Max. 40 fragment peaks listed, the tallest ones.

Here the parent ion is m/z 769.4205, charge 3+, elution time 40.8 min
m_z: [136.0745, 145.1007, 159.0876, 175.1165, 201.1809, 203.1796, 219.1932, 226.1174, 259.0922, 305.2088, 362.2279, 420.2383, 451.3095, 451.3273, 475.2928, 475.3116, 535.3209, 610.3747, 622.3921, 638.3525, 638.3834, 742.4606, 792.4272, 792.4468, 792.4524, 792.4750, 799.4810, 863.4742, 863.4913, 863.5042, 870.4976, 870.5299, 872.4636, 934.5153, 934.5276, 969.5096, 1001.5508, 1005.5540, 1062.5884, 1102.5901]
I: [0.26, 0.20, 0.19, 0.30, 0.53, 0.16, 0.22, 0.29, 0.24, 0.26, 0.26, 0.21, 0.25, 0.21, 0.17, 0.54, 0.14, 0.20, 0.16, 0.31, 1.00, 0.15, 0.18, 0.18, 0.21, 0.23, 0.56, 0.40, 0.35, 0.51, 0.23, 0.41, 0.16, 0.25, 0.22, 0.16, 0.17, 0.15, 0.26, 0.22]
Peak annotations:
ion	m/z
y1 +R	175.1165
y6	742.4606
y7 +G	799.4810
y8 +A	870.5299
y9 +M	1001.5508
y10 +T	1102.5901
b1 +[iTRAQ8plex]-G	362.2279
b2 +L	475.3116
b3 +Y	638.3834
b5 +PG	792.4524
b6 +A	863.4913
b7 +A	934.5276
b8 +A	1005.5540
b9 +G	1062.5884
a3	610.3747
internal-PGA	226.1174
immonium Y	136.0745
whole tag	305.2088
Candidate: [iTRAQ8plex]-GLYPGAAAGAATMAGVQQLVR
Estimated confidence: 99%
Monoisotopic mass: 2305.2519 Da | Backbone bonds with an ion: 14 of 20 | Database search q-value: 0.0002 | Residues whose order the peaks leave open: P4-G5, V16-V20

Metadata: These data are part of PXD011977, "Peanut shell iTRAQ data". The analysed material came from Arachis hypogaea. Sample conditions: run type: fraction series; material: shell; extract: high-pH reversed-phase peptide fraction; itraq channels: mixed treatment conditions. The proteins had been digested by trypsin. Recorded on TripleTOF 5600.